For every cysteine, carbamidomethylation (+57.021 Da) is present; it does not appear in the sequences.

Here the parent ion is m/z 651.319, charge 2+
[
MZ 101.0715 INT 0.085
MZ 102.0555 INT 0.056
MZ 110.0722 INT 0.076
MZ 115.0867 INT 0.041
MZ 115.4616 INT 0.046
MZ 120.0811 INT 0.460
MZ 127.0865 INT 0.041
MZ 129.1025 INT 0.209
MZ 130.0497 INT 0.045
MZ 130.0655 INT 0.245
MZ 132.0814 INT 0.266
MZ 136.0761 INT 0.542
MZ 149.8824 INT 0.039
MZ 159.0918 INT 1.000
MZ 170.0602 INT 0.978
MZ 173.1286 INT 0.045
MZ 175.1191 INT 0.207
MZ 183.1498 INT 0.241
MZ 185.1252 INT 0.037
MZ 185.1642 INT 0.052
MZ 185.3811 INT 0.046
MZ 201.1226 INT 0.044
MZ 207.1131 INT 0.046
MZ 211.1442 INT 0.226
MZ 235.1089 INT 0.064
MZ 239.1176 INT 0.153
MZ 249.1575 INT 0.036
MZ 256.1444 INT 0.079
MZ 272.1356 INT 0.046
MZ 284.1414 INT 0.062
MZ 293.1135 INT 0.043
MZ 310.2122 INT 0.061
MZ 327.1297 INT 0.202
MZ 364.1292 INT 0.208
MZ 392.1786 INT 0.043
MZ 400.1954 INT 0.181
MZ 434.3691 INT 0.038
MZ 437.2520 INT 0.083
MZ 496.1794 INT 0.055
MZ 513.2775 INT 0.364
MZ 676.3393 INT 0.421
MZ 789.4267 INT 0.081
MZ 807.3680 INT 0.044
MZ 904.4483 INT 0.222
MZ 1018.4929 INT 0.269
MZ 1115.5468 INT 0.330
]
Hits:
1. WPNDLYLQD[Dehydrated]R | 0.90
Mods: dehydration on D9
Elemental formula: C60H84N16O17
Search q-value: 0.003
Protein: Bifunctional ligase/repressor BirA (birA, P06709)
Taxon: Escherichia coli
Observed mass: 1300.623 Da
Order not shown by the fragments: none
Identified fragments: 175.1191 is y1 | 272.1356 is y2 | 400.1954 is y3 | 513.2775 is y4 | 676.3393 is y5 | 789.4267 is y6 | 904.4483 is y7 | 1018.4929 is y8 | 1115.5468 is y9 | 284.1414 is b2 | 496.1794 is b4-NH3 | 256.1444 is a2 | 327.1297 is int(PND) | 392.1786 is int(DLY) | 101.0715 is immonium Q | 136.0761 is immonium Y | 159.0918 is immonium W

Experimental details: Species sampled: Sordaria macrospora. Recorded for this sample: material: mycelium, biotin affinity-enriched proteins; medium: Biomalt maize medium. For digestion, trypsin was used. The data come from Q Exactive HF. Fragments with a clear isotope pattern were recalculated as singly charged ions.